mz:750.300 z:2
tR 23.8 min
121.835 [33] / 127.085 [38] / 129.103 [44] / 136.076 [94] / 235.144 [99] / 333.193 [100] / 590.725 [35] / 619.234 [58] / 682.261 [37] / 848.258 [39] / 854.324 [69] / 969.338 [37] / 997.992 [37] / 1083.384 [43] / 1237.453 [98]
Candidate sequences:
#1 VYGPNDGDMCDWK (prob. 0.99)
Modified residues: none
Elemental formula: C64H90N16O22S2
Explained intensity: 83%
Backbone bonds with an ion: 7 of 12
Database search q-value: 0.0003
From protein: Dihydrodipicolinate reductase (CPZ25_000470, A0A4P9C3A1)
Location: 273-285
Taxon: Eubacterium maltosivorans
Measured neutral mass: 1498.585 Da
Assignments:
121.835 [33] (unknown) / 127.085 [38] (unknown) / 129.103 [44] (y1-H2O) / 136.076 [94] (imm Y) / 235.144 [99] (a2) / 333.193 [100] (y2) / 590.725 [35] (y10(2+)) / 619.234 [58] (y11(2+)) / 682.261 [37] (y5) / 848.258 [39] (unknown) / 854.324 [69] (y7) / 969.338 [37] (y8) / 997.992 [37] (unknown) / 1083.384 [43] (y9) / 1237.453 [98] (y11)

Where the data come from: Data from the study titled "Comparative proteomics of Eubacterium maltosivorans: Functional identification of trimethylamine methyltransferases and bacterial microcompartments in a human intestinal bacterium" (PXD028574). The sample material stems from Eubacterium maltosivorans. Cell pellets were sonicated, reduced (DTT), denatured (urea), alkylated (acrylamide), cleaned up by PAC on speedbeads, trypsin-digested overnight; peptides analysed by nanoLC-MS/MS on an Orbitrap Exploris 480. Conditions of this sample: material: cells; medium: basal medium with 2.5 g/L peptone and 2.5 g/L yeast extract; treatment: carnitine; dose: 20 mM; time: late exponential phase. Proteins were proteolysed with trypsin. Spectra from Orbitrap Exploris 480, fragmentation method HCD.